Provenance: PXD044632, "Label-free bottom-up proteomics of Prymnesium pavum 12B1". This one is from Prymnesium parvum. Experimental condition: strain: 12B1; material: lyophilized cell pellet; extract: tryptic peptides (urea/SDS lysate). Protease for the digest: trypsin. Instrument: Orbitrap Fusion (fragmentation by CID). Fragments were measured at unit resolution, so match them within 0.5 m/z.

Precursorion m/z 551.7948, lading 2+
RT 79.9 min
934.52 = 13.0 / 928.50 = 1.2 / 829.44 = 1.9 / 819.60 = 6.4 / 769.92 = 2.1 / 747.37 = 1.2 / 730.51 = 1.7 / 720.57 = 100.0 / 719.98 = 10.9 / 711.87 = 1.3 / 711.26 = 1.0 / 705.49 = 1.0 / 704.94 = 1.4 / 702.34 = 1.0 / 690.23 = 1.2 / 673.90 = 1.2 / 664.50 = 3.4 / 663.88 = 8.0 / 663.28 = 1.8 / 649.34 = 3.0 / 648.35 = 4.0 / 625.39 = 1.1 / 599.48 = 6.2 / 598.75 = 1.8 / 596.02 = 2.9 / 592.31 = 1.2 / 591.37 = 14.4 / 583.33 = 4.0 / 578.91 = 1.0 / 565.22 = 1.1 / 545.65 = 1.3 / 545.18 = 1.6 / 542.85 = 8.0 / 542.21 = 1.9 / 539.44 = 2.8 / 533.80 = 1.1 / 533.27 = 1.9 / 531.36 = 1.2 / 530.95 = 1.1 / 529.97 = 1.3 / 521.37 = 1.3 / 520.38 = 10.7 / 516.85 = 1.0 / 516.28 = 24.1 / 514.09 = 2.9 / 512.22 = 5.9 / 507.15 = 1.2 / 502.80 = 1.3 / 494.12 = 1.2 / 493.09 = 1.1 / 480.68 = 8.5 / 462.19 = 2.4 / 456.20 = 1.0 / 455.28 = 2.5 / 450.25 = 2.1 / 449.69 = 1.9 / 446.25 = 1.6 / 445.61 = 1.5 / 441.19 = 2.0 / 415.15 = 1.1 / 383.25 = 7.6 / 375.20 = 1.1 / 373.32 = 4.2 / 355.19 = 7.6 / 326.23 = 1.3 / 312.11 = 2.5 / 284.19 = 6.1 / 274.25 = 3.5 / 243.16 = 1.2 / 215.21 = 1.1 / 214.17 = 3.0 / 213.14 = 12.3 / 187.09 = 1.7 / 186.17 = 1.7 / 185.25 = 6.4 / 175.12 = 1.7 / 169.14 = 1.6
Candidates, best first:
- APDVEAFVVR (prob. 0.99)
Mods: none; Calculated monoisotopic mass: 1101.5819 Da; Matched intensity: 58%; Protein: Proteasome alpha-type subunits domain-containing protein (AB1Y20_000909, A0AB34K656); Species: Prymnesium parvum; Observed mass: 1101.575 Da; Stretches of unproven order: V9-R10
Peak identities: 274.25 (y2); 284.19 (b3); 373.32 (y3); 383.25 (b4); 512.22 (b5); 516.28 (y9(2+)); 520.38 (y4); 521.37 (y4 13C); 542.85 (prec-18(2+)); 583.33 (b6); 591.37 (y5); 592.31 (y5 13C); 720.57 (y6); 819.60 (y7); 934.52 (y8)